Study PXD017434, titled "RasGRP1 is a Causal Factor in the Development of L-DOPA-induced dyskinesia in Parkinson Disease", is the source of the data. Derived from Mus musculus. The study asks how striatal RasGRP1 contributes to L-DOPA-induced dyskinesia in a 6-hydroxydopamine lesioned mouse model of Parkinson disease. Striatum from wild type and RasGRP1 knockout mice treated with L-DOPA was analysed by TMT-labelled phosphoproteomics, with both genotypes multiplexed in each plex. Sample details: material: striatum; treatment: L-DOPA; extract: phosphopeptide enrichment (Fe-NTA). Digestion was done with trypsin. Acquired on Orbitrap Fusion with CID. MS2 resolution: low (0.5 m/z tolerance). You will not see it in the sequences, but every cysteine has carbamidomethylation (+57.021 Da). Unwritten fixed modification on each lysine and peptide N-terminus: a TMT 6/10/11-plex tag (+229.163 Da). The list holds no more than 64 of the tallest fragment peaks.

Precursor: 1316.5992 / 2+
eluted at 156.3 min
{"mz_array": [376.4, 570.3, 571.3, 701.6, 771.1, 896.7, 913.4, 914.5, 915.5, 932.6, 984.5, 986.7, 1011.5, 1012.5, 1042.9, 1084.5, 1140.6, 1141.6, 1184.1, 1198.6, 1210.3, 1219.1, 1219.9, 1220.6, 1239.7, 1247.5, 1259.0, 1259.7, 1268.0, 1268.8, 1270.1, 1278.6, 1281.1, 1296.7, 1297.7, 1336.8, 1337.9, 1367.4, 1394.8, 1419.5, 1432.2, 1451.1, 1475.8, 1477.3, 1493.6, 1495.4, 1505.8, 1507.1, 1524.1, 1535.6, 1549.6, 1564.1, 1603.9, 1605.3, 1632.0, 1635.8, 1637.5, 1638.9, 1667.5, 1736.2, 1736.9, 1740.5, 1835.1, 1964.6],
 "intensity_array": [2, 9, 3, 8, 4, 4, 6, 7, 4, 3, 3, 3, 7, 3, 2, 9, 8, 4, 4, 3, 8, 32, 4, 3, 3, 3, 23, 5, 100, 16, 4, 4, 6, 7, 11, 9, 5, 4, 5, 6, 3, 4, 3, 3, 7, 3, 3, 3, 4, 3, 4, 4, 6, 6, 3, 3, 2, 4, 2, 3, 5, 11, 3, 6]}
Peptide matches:
1. ASLS[+79.9663]PMDEPVPDSES[+79.9663]PVEK 0.80
2. AS[+79.9663]LSPMDEPVPDSES[+79.9663]PVEK 0.15
Protein: Microtubule-associated protein 1B (Map1b, P14873)
Protein positions: 1370-1388
Taxon: Mus musculus
Neutral mass: 2631.184 Da
Peak annotations (first sequence): 1268.0 -> parent-H3PO4++, 1297.7 -> y10-H3PO4+, 570.3 -> b4-H3PO4+, 1336.8 -> b10+, 1084.5 -> y7+, 701.6 -> y4+, 1140.6 -> b8+, 1296.7 -> y9+, 1011.5 -> b7+, 913.4 -> b7-H3PO4+, 1603.9 -> y12-H2O+, 1337.9 -> b10+ isotope, 1394.8 -> y11-H3PO4+, 896.7 -> b6+, 1141.6 -> b8+ isotope, 1638.9 -> y13-H3PO4+, 1278.6 -> y9-H2O+, 1012.5 -> b7+ isotope, 1475.8 -> y11-NH3+, 571.3 -> b4-H3PO4+ isotope, 1198.6 -> y9-H3PO4+, 986.7 -> y7-H3PO4+, 1635.8 -> b13+, 376.4 -> y1+